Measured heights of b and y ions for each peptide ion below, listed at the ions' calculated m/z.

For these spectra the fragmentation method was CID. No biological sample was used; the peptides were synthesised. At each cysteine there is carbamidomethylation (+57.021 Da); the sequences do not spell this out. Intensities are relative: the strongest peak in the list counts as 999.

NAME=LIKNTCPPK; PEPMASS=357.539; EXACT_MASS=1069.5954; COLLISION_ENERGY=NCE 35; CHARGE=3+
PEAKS
147.113/8 <y1>
171.113/8 <y3^2>
178.139/1 <b3^2>
227.175/111 <b2>
235.160/1 <b4^2>
244.166/9 <y2>
251.128/5 <y4^2>
285.684/14 <b5^2>
301.652/11 <y5^2>
341.218/209 <y3>
358.673/1 <y6^2>
365.699/37 <b6^2>
414.226/56 <b7^2>
422.721/999 <y7^2>
462.752/12 <b8^2>
469.313/9 <b4>
479.263/220 <y8^2>
501.249/11 <y4>
570.361/7 <b5>
602.297/5 <y5>
716.340/22 <y6>
730.392/3 <b6>
827.444/1 <b7>
844.435/1 <y7>

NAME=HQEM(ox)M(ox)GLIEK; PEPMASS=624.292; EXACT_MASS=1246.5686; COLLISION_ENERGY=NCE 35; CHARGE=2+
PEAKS
266.125/387 <b2>
276.155/842 <y2>
345.123/35 <b5^2>
373.633/85 <b6^2>
389.239/999 <y3>
395.167/105 <b3>
427.212/50 <y7^2>
430.175/60 <b7^2>
486.717/64 <b8^2>
491.733/20 <y8^2>
502.324/51 <y4>
542.203/799 <b4>
551.239/65 <b9^2>
555.762/557 <y9^2>
559.345/340 <y5>
689.238/79 <b5>
706.380/88 <y6>
746.260/117 <b6>
853.416/293 <y7>
859.344/528 <b7>
972.428/634 <b8>
982.458/878 <y8>
1101.470/415 <b9>
1110.517/290 <y9>

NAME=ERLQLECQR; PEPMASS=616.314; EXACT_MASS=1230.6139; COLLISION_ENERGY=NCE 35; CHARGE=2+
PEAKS
175.119/10 <y1>
264.150/1 <b4^2>
286.151/78 <b2>
303.178/22 <y2>
353.171/4 <y5^2>
385.214/7 <b6^2>
399.235/25 <b3>
417.200/2 <y6^2>
463.208/262 <y3>
465.229/10 <b7^2>
473.742/6 <y7^2>
527.294/70 <b4>
529.258/4 <b8^2>
551.793/999 <y8^2>
592.251/144 <y4>
640.378/94 <b5>
705.335/177 <y5>
769.420/267 <b6>
833.393/101 <y6>
929.451/61 <b7>
946.477/217 <y7>
1057.510/86 <b8>
1102.579/1 <y8>

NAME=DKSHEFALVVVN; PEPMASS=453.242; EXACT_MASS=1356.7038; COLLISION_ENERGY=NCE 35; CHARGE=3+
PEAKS
133.061/35 <y1>
166.084/1 <b3^2>
232.129/36 <y2>
244.129/5 <b2>
299.135/2 <b5^2>
331.161/6 <b3>
331.198/6 <y3>
372.669/4 <b6^2>
408.188/9 <b7^2>
430.266/11 <y4>
464.730/3 <b8^2>
468.220/3 <b4>
514.264/47 <b9^2>
514.282/47 <y9^2>
543.350/4 <y5>
557.798/12 <y10^2>
563.798/322 <b10^2>
597.263/3 <b5>
613.332/999 <b11^2>
744.331/1 <b6>
761.456/1 <y7>
815.368/1 <b7>
890.498/1 <y8>
928.452/1 <b8>
1027.521/1 <b9>
1027.557/1 <y9>
1126.589/2 <b10>

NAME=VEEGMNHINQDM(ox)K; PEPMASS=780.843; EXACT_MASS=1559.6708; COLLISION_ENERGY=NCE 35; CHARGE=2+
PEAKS
229.118/16 <b2>
294.148/397 <y2>
358.161/23 <b3>
399.166/16 <b7^2>
409.175/56 <y3>
415.182/17 <b4>
508.235/42 <y8^2>
512.729/8 <b9^2>
537.234/97 <y4>
546.223/23 <b5>
573.755/22 <y9^2>
602.266/417 <y10^2>
651.277/422 <y5>
660.266/59 <b6>
666.787/818 <y11^2>
707.790/52 <b12^2>
731.308/280 <y12^2>
764.361/303 <y6>
797.325/227 <b7>
901.420/219 <y7>
910.409/508 <b8>
1015.463/181 <y8>
1024.452/179 <b9>
1146.503/41 <y9>
1152.510/176 <b10>
1203.525/80 <y10>
1267.537/999 <b11>
1332.567/52 <y11>
1414.573/96 <b12>

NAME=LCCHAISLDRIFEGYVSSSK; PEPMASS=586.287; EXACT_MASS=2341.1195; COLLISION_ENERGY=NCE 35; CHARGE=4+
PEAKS
204.608/3 <y4^2>
234.145/14 <y2>
254.142/14 <y5^2>
274.122/42 <b2>
286.109/53 <b4^2>
321.628/88 <b5^2>
335.674/9 <y6^2>
364.185/213 <y7^2>
378.170/81 <b6^2>
408.209/167 <y4>
409.530/36 <b10^3>
421.686/32 <b7^2>
434.153/11 <b3>
447.225/22 <b11^3>
463.233/6 <y12^3>
478.228/11 <b8^2>
496.248/28 <b12^3>
500.928/13 <y13^3>
502.240/12 <y9^2>
507.277/152 <y5>
529.939/25 <y14^3>
558.269/121 <b14^3>
558.782/121 <y10^2>
567.633/32 <y15^3>
571.212/78 <b4>
591.312/2 <y16^3>
612.624/19 <b15^3>
613.792/14 <b10^2>
636.833/113 <y11^2>
636.999/113 <y17^3>
642.249/118 <b5>
645.647/15 <b16^3>
670.334/88 <b11^2>
670.341/88 <y6>
674.657/11 <b17^3>
694.346/198 <y12^2>
703.668/8 <b18^3>
727.362/99 <y7>
732.679/31 <b19^3>
743.868/999 <b12^2>
750.888/150 <y13^2>
755.333/41 <b6>
794.404/866 <y14^2>
808.390/64 <b13^2>
836.900/258 <b14^2>
842.365/28 <b7>
850.946/225 <y15^2>
856.405/25 <y8>
886.465/100 <y16^2>
954.994/11 <y17^2>
955.449/24 <b8>
967.966/8 <b16^2>
1003.473/13 <y9>
1011.482/5 <b17^2>
1035.010/4 <y18^2>
1054.998/2 <b18^2>
1070.476/2 <b9>
1098.514/1 <b19^2>
1116.557/2 <y10>
1226.577/1 <b10>
1272.658/1 <y11>
1339.661/1 <b11>

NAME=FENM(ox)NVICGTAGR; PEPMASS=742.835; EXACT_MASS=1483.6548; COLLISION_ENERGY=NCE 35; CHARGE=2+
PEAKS
232.140/35 <y2>
277.118/35 <b2>
303.178/66 <y3>
311.142/4 <y6^2>
391.161/67 <b3>
404.225/28 <y4>
417.219/37 <y8^2>
461.247/214 <y5>
474.240/28 <y9^2>
538.197/51 <b4>
604.779/243 <y11^2>
621.277/381 <y6>
652.240/64 <b5>
669.300/118 <y12^2>
734.361/999 <y7>
751.308/58 <b6>
833.430/74 <y8>
864.392/88 <b7>
947.473/137 <y9>
1024.423/92 <b8>
1081.444/33 <b9>
1094.508/39 <y10>
1182.492/31 <b10>
1208.551/36 <y11>
1253.529/48 <b11>
1310.550/54 <b12>
1337.594/22 <y12>

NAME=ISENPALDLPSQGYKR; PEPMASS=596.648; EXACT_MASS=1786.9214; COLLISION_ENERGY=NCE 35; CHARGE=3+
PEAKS
175.119/2 <y1>
201.123/55 <b2>
262.153/10 <y4^2>
303.214/9 <y2>
326.182/5 <y5^2>
330.166/13 <b3>
369.698/5 <y6^2>
418.225/51 <y7^2>
444.209/94 <b4>
466.277/17 <y3>
474.767/92 <y8^2>
523.299/19 <y4>
532.280/84 <y9^2>
541.262/19 <b5>
612.299/7 <b6>
624.341/62 <y11^2>
651.357/10 <y5>
672.867/855 <y12^2>
725.383/10 <b7>
729.889/445 <y13^2>
794.410/999 <y14^2>
835.442/25 <y7>
837.926/915 <y15^2>
840.410/38 <b8>
948.526/24 <y8>
953.494/7 <b9>
1050.547/1 <b10>
1063.553/5 <y9>
1137.579/2 <b11>
1176.637/2 <y10>

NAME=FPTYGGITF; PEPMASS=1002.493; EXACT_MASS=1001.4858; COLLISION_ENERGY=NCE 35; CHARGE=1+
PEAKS
346.176/110 <b3>
380.218/24 <y3>
437.239/13 <y4>
494.261/33 <y5>
509.239/210 <b4>
566.261/96 <b5>
623.282/129 <b6>
657.324/196 <y6>
736.366/999 <b7>
758.372/179 <y7>
837.414/450 <b8>
855.425/242 <y8>

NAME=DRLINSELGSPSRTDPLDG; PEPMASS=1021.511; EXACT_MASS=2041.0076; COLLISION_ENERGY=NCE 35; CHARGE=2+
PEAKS
304.150/1 <y3>
385.219/2 <b3>
401.203/5 <y4>
479.235/1 <y9^2>
498.303/4 <b4>
516.230/1 <y5>
543.283/1 <b10^2>
551.262/1 <y11^2>
612.346/5 <b5>
617.278/1 <y6>
635.325/1 <b12^2>
672.326/2 <y13^2>
699.378/5 <b6>
713.376/13 <b13^2>
763.900/156 <b14^2>
772.863/12 <y15^2>
773.379/5 <y7>
821.413/999 <b15^2>
828.421/25 <b7>
829.405/10 <y16^2>
860.411/2 <y8>
885.947/1 <y17^2>
926.482/78 <b17^2>
941.505/12 <b8>
957.464/20 <y9>
963.998/197 <y18^2>
983.995/532 <b18^2>
998.527/6 <b9>
1044.496/3 <y10>
1085.559/14 <b10>
1101.517/6 <y11>
1182.611/1 <b11>
1214.601/20 <y12>
1269.643/3 <b12>
1343.644/3 <y13>
1425.745/1 <b13>
1430.676/3 <y14>
1526.792/2 <b14>
1544.719/5 <y15>
1641.819/3 <b15>
1657.803/2 <y16>
1770.887/5 <y17>

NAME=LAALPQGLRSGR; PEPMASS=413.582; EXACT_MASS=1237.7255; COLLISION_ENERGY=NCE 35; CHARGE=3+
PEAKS
175.119/1 <y1>
185.128/98 <b2>
238.140/1 <y4^2>
256.166/41 <b3>
294.682/1 <y5^2>
323.193/2 <y6^2>
369.250/51 <b4>
387.222/2 <y7^2>
435.749/357 <y8^2>
460.787/1 <b9^2>
466.302/1 <b5>
475.274/1 <y4>
492.291/60 <y9^2>
504.303/1 <b10^2>
527.809/999 <y10^2>
532.814/1 <b11^2>
563.328/79 <y11^2>
594.361/1 <b6>
764.466/1 <b8>